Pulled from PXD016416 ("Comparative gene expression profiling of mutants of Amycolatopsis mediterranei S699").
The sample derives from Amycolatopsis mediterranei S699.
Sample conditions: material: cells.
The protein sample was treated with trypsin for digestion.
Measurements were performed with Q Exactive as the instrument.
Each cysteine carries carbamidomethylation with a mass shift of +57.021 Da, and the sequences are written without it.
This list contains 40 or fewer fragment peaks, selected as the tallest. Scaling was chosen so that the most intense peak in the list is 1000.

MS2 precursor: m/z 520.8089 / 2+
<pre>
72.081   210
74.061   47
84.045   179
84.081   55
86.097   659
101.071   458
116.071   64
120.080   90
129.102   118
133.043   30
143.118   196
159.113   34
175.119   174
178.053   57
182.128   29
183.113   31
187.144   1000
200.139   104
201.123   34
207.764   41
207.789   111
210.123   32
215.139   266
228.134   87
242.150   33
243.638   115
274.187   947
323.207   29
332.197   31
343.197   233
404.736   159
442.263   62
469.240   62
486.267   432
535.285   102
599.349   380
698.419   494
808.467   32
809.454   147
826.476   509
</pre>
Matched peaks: y1+ +R 175.119, y2+ +V 274.187, y4+ +PD 486.267, y4++ 243.638, y5+ +L 599.349, y6+ +V 698.419, y7+ +Q 826.476, b2+ +TL 215.139, b3+ +Q 343.197, b4+ +V 442.263, y4-NH3+ 469.240, y7-H2O+ 808.467, y7-NH3+ 809.454, y7-H2O++ 404.736, a1+ 74.061, a2+ 187.144, int QV-CO 200.139, int QV 228.134, int LQ 242.150, V immonium 72.081, Q-NH3 immonium 84.045, L/I immonium 86.097, Q immonium 101.071
Best candidate: TLQVLPDVR 0.99
Modified residues: none
Molecular formula: C46H81N13O14
Calculated mass: 1039.6026 Da
Mass error: +0.6 ppm
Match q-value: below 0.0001
Source protein: Uncharacterized protein (RAM_45385, A0A9R0P7A3)
Species: Amycolatopsis mediterranei